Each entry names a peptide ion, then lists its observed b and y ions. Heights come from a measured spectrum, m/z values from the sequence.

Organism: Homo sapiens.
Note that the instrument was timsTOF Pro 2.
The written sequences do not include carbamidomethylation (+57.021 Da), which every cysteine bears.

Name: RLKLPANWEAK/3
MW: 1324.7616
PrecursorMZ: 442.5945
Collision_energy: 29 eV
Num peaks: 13
256.189 94 b4++
304.716 67 b5++
347.193 84 y3+
398.287 46 b3+
511.371 79 b4+
533.272 43 y4+
554.817 72 b9++
647.315 21 y5+
679.461 32 b6+
718.352 68 y6+
793.504 100 b7+
815.405 36 y7+
979.584 55 b8+

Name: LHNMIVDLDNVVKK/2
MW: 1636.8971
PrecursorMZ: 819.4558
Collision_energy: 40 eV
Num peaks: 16
365.193 100 b3+
496.234 76 b4+
587.388 61 y5+
609.318 39 b5+
708.386 90 b6+
815.499 44 y7+
823.413 87 b7+
930.525 72 y8+
936.497 61 b8+
1029.594 43 y9+
1051.524 39 b9+
1142.678 76 y10+
1264.635 30 b11+
1273.718 9 y11+
1363.704 64 b12+
1387.761 44 y12+

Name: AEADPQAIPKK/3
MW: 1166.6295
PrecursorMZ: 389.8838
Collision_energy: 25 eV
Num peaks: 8
275.208 60 y2+
278.694 71 y5++
372.261 91 y3+
485.345 23 y4+
556.382 100 y5+
683.299 55 b7+
684.440 24 y6+
781.493 44 y7+

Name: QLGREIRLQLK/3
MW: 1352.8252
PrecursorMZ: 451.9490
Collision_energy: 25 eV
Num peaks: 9
385.766 28 y6++
483.796 77 b8++
528.338 92 y8++
547.825 78 b9++
556.849 40 y9++
584.315 52 b5+
604.367 100 b10++
613.391 73 y10++
770.525 39 y6+

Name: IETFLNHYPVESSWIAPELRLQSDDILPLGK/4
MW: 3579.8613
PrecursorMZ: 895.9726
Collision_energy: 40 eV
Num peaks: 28
243.134 37 b2+
414.271 10 y4+
428.222 28 b7++
491.250 15 b4+
509.753 29 b8++
558.280 23 b9++
640.439 5 y6+
672.335 16 b11++
715.851 29 b12++
759.367 15 b13++
847.478 26 y15++
852.407 29 b14++
855.436 11 b7+
882.996 100 y16++
939.538 58 y17++
944.467 20 b16++
1018.499 11 b8+
1032.578 7 y18++
1057.515 15 b18++
1076.094 15 y19++
1085.584 13 y10+
1119.610 17 y20++
1184.131 19 y21++
1214.620 16 b10+
1282.192 33 y23++
1343.663 17 b11+
1430.695 13 b12+
1517.727 11 b13+

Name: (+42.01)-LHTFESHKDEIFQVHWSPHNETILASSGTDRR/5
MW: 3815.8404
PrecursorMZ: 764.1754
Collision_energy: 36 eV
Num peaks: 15
271.142 74 b4++
389.694 98 y7++
394.208 79 b3+
425.212 78 y8++
541.277 57 b4+
691.348 24 y6+
710.363 60 y13++
757.352 71 b6+
763.867 100 b12++
778.380 84 y7+
827.419 40 y15++
827.897 74 b13++
870.935 68 y16++
894.410 72 b7+
1082.516 39 b17++

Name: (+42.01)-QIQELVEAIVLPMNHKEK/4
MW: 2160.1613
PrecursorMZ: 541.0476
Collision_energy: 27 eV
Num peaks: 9
404.250 41 y3+
442.226 66 y7++
541.309 100 y4+
548.303 79 y9++
604.845 51 y10++
640.363 79 y11++
704.884 61 y12++
786.393 47 y6+
883.445 42 y7+

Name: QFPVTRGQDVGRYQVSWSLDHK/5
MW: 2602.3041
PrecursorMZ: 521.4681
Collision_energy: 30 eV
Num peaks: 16
284.172 100 y2+
399.199 47 y3+
457.746 50 b8++
486.251 92 y8++
512.283 39 y4+
573.303 62 b5+
593.304 87 b11++
599.315 94 y5+
671.355 88 b12++
729.404 69 b6+
785.394 57 y6+
786.426 62 b7+
845.421 82 y14++
872.426 56 y7+
909.450 68 y15++
909.966 60 b16++

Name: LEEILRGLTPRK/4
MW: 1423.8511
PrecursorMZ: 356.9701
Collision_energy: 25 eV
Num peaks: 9
303.214 66 y2+
400.267 100 y3+
470.806 67 y8++
501.314 73 y4+
527.348 70 y9++
591.870 48 y10++
614.398 60 y5+
671.420 73 y6+
811.467 60 b7+

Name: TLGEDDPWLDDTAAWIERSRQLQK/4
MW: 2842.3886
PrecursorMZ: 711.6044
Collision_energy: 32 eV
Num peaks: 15
215.139 52 b2+
516.230 57 b5+
579.341 71 y9++
631.257 39 b6+
707.899 63 y11++
728.310 34 b7+
743.418 30 y12++
793.942 78 y13++
851.455 81 y14++
908.969 51 y15++
914.389 50 b8+
965.511 70 y16++
1058.550 54 y17++
1107.077 100 y18++
1222.104 31 y20++